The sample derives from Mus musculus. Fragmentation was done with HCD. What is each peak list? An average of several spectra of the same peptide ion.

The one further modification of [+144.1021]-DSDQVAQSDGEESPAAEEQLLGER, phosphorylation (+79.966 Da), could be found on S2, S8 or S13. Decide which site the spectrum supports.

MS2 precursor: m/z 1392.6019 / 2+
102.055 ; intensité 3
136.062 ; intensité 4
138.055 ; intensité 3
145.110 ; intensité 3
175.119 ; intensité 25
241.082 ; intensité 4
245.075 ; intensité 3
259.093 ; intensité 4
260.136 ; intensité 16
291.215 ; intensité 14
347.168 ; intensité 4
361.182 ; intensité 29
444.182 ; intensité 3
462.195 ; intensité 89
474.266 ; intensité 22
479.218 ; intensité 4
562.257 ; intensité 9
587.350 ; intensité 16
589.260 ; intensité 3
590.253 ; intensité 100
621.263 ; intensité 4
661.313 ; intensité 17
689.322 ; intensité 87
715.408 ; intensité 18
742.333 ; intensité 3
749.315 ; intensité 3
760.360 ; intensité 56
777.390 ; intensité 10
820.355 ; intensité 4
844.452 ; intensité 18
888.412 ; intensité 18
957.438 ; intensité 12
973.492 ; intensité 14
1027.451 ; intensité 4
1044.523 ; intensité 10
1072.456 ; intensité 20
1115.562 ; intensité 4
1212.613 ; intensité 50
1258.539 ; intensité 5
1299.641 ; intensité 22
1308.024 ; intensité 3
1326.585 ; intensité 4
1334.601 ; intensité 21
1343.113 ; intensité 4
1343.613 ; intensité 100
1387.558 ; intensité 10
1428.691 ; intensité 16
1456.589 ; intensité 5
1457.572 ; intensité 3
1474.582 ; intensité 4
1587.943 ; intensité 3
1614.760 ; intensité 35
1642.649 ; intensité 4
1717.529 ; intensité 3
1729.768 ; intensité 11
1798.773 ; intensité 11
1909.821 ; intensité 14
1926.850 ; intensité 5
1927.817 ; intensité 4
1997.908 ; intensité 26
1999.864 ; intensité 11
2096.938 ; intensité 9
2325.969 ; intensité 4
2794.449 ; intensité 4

The answer is S8, corresponding to [+144.1021]-DSDQVAQS[+79.9663]DGEESPAAEEQLLGER. Compatible with y12 at 1299.641, y13 at 1428.691 and y15 at 1614.760: S8. Not compatible: S13. Putting the modification on S8 matches b3 at 462.195, b4 at 590.253 and b5 at 689.322; putting it on S2 does not.

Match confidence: 99%
Assignments: {"imm. E": 102.055, "tag ion": 145.110, "y1": 175.119, "int EE-H2O": 241.082, "int EE": 259.093, "b1": 260.136, "b2": 347.168, "y3": 361.182, "b3-H2O": 444.182, "b3": 462.195, "y4": 474.266, "a4": 562.257, "y5": 587.350, "b4": 590.253, "b5": 689.322, "y6": 715.408, "b6": 760.360, "y7": 844.452, "b7": 888.412, "b8-H3PO4": 957.438, "y8": 973.492, "y9": 1044.523, "b9-H3PO4": 1072.456, "y10": 1115.562, "y11": 1212.613, "b11-H3PO4": 1258.539, "y12": 1299.641, "precursor-H3PO4++": 1343.613, "b12-H3PO4": 1387.558, "y13": 1428.691, "y15": 1614.760, "y16": 1729.768, "y18-H3PO4": 1926.850, "y19-H3PO4": 1997.908}